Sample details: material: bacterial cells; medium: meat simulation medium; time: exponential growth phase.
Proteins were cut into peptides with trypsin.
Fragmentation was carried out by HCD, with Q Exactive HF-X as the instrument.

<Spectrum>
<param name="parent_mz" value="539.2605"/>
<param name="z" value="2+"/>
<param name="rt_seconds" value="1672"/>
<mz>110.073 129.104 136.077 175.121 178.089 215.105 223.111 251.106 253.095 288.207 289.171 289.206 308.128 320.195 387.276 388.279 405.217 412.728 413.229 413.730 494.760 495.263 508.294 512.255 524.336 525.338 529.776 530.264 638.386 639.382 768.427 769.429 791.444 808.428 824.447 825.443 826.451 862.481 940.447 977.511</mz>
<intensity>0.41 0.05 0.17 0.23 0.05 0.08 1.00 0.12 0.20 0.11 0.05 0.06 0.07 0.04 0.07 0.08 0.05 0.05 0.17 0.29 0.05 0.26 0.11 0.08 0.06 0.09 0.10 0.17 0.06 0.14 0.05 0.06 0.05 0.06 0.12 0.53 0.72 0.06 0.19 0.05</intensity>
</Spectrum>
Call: HDTTDGYIR
Estimated confidence: 0.99
PTMs: none; Chemical formula: C45H68N14O17; Calculated mass: 1076.4887 Da; Precursor mass error: +16.5 ppm; Share of listed intensity explained: 22%; Bond coverage: 5 of 8; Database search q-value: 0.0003; Residues the ladder does not order: T3-D5, G6-Y7
Fragment ions:
ion	m/z
y1	175.121
y2	288.207
y4	508.294
y8	940.447
b2	253.095
imm(H)	110.073
imm(Y)	136.077
Likely co-fragmented peptide: SYGENHVLR [z=2] - b2 251.106, b3 308.128, y3 387.276, y4 524.336, y7 824.447